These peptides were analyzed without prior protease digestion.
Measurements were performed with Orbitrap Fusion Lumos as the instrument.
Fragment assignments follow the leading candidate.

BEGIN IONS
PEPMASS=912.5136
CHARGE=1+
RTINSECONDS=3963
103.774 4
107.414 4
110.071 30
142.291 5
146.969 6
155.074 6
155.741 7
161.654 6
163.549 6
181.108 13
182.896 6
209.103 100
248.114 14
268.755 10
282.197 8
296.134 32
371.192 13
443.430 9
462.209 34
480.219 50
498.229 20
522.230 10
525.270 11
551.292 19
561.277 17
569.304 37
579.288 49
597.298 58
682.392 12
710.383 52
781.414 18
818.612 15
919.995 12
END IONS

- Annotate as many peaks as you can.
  [(209.103, "b2 +HA"), (296.134, "b3 +S"), (498.229, "b5 +TT"), (597.298, "b6 +V"), (710.383, "b7 +L"), (781.414, "b8 +A"), (480.219, "b5-H2O"), (579.288, "b6-H2O"), (181.108, "a2"), (569.304, "a6"), (110.071, "imm(H)")]

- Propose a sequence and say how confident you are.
  HASTTVLAL
Confidence: confident, 99%

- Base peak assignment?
  The ion at m/z 209.103 is b2, corresponding to the first 2 residues (HA), charge 1+.

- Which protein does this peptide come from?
  WD repeat- and FYVE domain-containing protein 4 (WDFY4, Q6ZS81), residues 1636 to 1644.

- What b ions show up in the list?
  b2, b3, b5, b6, b7 and b8.